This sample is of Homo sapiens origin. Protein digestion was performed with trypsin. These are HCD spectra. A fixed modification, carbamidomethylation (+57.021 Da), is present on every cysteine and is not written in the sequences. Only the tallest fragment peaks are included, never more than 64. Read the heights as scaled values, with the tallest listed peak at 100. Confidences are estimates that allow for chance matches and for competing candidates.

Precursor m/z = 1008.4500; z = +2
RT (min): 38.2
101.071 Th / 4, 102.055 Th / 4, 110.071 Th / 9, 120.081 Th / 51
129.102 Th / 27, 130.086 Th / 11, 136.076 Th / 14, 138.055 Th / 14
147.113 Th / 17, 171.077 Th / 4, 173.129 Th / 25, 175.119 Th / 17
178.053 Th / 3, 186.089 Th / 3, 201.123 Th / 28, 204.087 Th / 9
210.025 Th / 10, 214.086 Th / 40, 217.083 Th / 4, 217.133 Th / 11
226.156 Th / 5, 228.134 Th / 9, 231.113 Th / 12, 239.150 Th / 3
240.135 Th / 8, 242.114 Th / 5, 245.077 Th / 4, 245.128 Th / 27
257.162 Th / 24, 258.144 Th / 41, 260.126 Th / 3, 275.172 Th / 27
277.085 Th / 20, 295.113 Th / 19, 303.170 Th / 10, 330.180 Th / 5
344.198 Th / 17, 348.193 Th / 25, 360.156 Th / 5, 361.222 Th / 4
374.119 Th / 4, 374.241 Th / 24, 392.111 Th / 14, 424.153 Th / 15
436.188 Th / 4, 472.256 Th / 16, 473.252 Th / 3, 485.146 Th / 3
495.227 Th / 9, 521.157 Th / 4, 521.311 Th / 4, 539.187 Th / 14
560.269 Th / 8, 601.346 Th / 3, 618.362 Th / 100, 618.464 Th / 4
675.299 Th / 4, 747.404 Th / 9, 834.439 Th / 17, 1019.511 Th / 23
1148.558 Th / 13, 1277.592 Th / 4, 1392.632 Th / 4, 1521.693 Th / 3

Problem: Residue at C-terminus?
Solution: It is lysine (K).

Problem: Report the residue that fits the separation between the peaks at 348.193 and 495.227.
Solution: Gap: 147.034 | Match: methionine (M) with oxidation | Residue mass: 147.035

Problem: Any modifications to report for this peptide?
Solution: Yes, the peptide has oxidation on M4.

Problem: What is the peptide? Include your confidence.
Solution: SLFM(ox)EDEEGQSEPFVQK
Certainty: 99%
Lower-ranked matches: none found

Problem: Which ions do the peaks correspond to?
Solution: 101.071: imm. Q, 102.055: imm. E, 120.081: imm. F, 129.102: y1-H2O, 130.086: y1-NH3, 147.113: y1, 173.129: a2, 186.089: GQ internal, 201.123: b2, 217.083: SE internal, 217.133: PF-CO internal, 228.134: VQ internal, 245.077: ED internal, 245.128: PF internal, 257.162: y2-H2O, 258.144: y2-NH3, 275.172: y2, 277.085: M(ox)E internal, 295.113: FM(ox) internal, 330.180: b3-H2O, 344.198: PFV internal, 348.193: b3, 374.119: EDE internal, 374.241: y3, 392.111: M(ox)ED internal, 424.153: FM(ox)E internal, 472.256: PFVQ internal, 495.227: b4, 521.157: M(ox)EDE internal, 521.311: y4, 560.269: b5-CH4SO, 618.362: y5, 675.299: b6-CH4SO, 747.404: y6, 834.439: y7, 1019.511: y9, 1148.558: y10, 1277.592: y11, 1392.632: y12, 1521.693: y13

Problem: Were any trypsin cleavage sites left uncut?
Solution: The peptide contains none.